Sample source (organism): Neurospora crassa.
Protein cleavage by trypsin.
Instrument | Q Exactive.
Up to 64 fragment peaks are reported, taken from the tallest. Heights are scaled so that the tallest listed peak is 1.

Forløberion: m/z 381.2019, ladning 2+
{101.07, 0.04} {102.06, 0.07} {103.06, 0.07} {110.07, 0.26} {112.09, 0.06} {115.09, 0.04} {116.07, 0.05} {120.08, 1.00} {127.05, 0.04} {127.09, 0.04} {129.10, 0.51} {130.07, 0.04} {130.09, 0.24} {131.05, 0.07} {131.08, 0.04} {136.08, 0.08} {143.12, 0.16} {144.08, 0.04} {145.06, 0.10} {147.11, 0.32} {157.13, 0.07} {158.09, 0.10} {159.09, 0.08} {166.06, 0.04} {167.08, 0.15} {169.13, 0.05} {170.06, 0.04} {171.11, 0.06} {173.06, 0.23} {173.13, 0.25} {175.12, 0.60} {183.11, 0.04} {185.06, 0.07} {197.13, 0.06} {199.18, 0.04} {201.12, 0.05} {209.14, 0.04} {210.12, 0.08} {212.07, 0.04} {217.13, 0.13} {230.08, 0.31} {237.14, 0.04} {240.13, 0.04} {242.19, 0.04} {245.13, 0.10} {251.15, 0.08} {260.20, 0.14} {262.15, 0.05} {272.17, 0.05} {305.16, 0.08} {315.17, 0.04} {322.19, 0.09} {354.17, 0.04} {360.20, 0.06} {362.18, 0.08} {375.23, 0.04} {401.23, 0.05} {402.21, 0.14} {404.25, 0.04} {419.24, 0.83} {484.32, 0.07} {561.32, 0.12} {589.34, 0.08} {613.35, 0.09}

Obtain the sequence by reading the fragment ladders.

The precursor at m/z 381.2019 with charge 2+ has a neutral mass of 760.389 Da.

y ladder from the C-terminus, baseline water + proton = 19.018:
y1 175.12: +156.10 = R
y2 322.19: +147.07 = F
y3 419.24: +97.05 = P
y5 589.34: +170.10 = a gap (could be A + V, or G + L/I, in either order)
The gap from the last y ion to the whole peptide (MH+) is 172.06, which corresponds to a gap (could be D + G, in either order)

b-ion series, N-terminus onward, starting at 1.007 (a proton):
b2 173.06: +172.05 = a gap (could be D + G, in either order)
b3 230.08: +57.02 = G

The complement of y 419.24 lies 113.08 from b 230.08: L/I

That gives [172.05 Da]GLPFR; these steps do not settle the rest. I and L are not distinguished.

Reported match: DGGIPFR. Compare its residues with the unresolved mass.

- DG: calculated 172.048, observed 172.05
Its calculated mass is 760.387 Da, and the precursor gives 760.389.

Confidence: firm
Interpreted peaks: {"112.09": "imm R-NH3", "120.08": "imm F", "143.12": "int. GI-CO", "145.06": "a2", "158.09": "y1-NH3", "171.11": "int. GI", "173.06": "b2", "175.12": "y1", "212.07": "b3-H2O", "217.13": "int. PF-CO", "230.08": "b3", "245.13": "int. PF", "305.16": "y2-NH3", "322.19": "y2", "401.23": "y3-H2O", "402.21": "y3-NH3", "419.24": "y3", "589.34": "y5"}